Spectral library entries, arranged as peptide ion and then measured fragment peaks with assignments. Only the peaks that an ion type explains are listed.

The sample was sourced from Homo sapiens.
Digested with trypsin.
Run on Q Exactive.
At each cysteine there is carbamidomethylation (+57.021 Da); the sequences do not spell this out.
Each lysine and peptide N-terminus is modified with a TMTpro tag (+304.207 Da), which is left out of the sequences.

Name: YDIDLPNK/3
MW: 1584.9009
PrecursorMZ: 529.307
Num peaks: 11
305.214 5 intact tag
331.712 2 y3 2+
451.319 18 y1
468.277 5 b1
548.336 4 y2-NH3
565.362 28 y2
583.304 23 b2
662.414 38 y3
696.387 9 b3
811.414 100 b4
924.498 23 b5
Certainty: near certain, 99%

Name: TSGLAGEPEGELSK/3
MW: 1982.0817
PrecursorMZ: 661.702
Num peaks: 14
284.124 13 internal GEP
413.167 21 internal GEPE
451.319 31 y1
493.294 3 b2
538.352 43 y2
550.316 4 b3
635.407 3 a4
651.436 22 y3
663.397 15 b4
734.436 26 b5
791.456 11 b6
837.500 11 y5
920.500 100 b7
1063.589 8 y7
Certainty: near certain, 99%

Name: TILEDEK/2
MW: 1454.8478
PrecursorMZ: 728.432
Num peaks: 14
305.214 43 intact tag
406.261 87 b1
451.319 52 y1
491.353 14 a2
519.345 37 b2
580.361 66 y2
632.428 43 b3
695.386 23 y3
761.472 88 b4
824.431 30 y4
876.498 100 b5
937.514 75 y5
1005.542 54 b6
1050.598 89 y6
Certainty: near certain, 99%